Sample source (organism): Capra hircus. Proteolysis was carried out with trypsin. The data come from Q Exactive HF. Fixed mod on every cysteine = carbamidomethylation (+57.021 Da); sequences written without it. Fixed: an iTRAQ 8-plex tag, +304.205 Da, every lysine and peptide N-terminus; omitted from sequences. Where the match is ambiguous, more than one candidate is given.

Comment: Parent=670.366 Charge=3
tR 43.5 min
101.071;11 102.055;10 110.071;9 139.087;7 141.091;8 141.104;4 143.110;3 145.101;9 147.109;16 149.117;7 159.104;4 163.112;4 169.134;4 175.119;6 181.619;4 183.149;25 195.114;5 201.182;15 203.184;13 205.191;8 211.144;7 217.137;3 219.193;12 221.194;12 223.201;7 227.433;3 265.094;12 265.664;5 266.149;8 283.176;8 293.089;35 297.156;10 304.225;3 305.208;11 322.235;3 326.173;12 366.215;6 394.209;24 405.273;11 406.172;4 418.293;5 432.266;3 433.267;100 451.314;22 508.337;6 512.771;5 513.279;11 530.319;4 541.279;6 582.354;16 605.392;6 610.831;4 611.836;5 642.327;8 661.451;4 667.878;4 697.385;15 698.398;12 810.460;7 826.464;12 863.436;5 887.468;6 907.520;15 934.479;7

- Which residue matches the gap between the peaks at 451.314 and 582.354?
  Observed 131.040, residue mass 131.040, matched to methionine (M).

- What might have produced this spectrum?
  QPPAQFEPLDMK 0.99

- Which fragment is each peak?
  b1 (433.267) | y1 (451.314) | y2 (582.354) | y5 (907.520) | y3 (697.385) | b5 (826.464) | imm Q (101.071) | a1 (405.273) | cleaved tag (305.208) | internal PAQ (297.156) | imm E (102.055) | internal PPA (266.149) | y4 (810.460) | b2 (530.319)

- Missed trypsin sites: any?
  Zero missed sites.

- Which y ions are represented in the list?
  y1, y2, y3, y4 and y5.

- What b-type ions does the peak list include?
  b1, b2 and b5.